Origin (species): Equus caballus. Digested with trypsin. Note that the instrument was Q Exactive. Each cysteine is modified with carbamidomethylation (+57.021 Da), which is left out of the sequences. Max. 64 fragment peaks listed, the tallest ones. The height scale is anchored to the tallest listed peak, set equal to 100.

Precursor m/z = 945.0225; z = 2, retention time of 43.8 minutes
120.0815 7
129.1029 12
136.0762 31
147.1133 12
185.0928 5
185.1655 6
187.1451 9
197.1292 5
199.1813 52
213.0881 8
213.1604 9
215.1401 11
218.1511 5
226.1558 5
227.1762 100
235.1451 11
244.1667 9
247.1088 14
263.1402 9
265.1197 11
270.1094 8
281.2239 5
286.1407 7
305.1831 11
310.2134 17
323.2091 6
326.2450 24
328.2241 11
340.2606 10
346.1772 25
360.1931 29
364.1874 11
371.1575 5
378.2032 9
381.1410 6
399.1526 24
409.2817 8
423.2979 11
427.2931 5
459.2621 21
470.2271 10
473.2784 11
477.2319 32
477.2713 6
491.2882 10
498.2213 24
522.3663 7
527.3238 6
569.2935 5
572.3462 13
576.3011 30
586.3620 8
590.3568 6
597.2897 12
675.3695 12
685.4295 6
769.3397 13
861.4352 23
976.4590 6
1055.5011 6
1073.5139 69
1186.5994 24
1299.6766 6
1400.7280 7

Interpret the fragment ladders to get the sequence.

The precursor sits at m/z 945.0225 with charge 2+, so the neutral mass is 1888.030 Da.

The y series goes from the C-terminus, and its starting value is water plus a proton (19.018):
y1 147.1133: +128.0955 = K
y2 218.1511: +71.0378 = A
y3 305.1831: +87.0320 = S
y5 477.2319: +172.0488 = a gap that may be D + G (this step gives no order)
y6 576.3011: +99.0692 = V
y7 675.3695: +99.0684 = V
y? 861.4352: +186.0657 = a gap that may be W, or A + D, or E + G (this step gives no order)
y? 976.4590: +115.0238 = D
y? 1073.5139: +97.0549 = P
y? 1186.5994: +113.0855 = L/I
y? 1299.6766: +113.0772 = L/I
y? 1400.7280: +101.0514 = T
Step from the last y ion to MH+: 488.31 = a gap, left open

In the b series, reading runs from the N-terminus and begins at a proton (1.007):
b2 227.1762: +226.1689 = perhaps L/I + L/I
b3 326.2450: +99.0688 = V
b5 590.3568: +264.1118 = a gap that may be T + Y (this step gives no order)

Joining the ladders at b 326.2450 and y 1400.7280: 163.07 = Y

Result: [226.1689]VYTLLPD[186.0657]VV[172.0488]SAK, incomplete where a mass is shown. L = Leu or Ile.

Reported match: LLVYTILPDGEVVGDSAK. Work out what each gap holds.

- LL: calculated 226.168, observed 226.1689
- GE: calculated 186.064, observed 186.0657
- GD: calculated 172.048, observed 172.0488
Its calculated mass is 1888.019 Da, and the precursor gives 1888.030.

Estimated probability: 0.99
Assignments:
y1-H2O 129.1029
Imm-Y 136.0762
y1 147.1133
internal PD-CO 185.0928
internal LV-CO 185.1655
internal TI-CO 187.1451
internal TI-H2O 197.1292
a2 199.1813
internal PD 213.0881
internal LV 213.1604
internal TI 215.1401
y2 218.1511
b2 227.1762
internal VY-CO 235.1451
internal YT-H2O 247.1088
internal VY 263.1402
internal YT 265.1197
internal PDG 270.1094
internal GEV 286.1407
y3 305.1831
internal TIL-H2O 310.2134
b3 326.2450
internal TIL 328.2241
internal VYT-H2O 346.1772
internal YTI-H2O 360.1931
internal VYT 364.1874
internal YTI 378.2032
internal PDGE 399.1526
y5 477.2319
internal LVYT 477.2713
internal YTIL 491.2882
internal PDGEV 498.2213
b5-H2O 572.3462
y6 576.3011
b5 590.3568
internal PDGEVV 597.2897
y7 675.3695
b6-H2O 685.4295
y9 861.4352
y10 976.4590
y11-H2O 1055.5011
y11 1073.5139
y12 1186.5994
y13 1299.6766
y14 1400.7280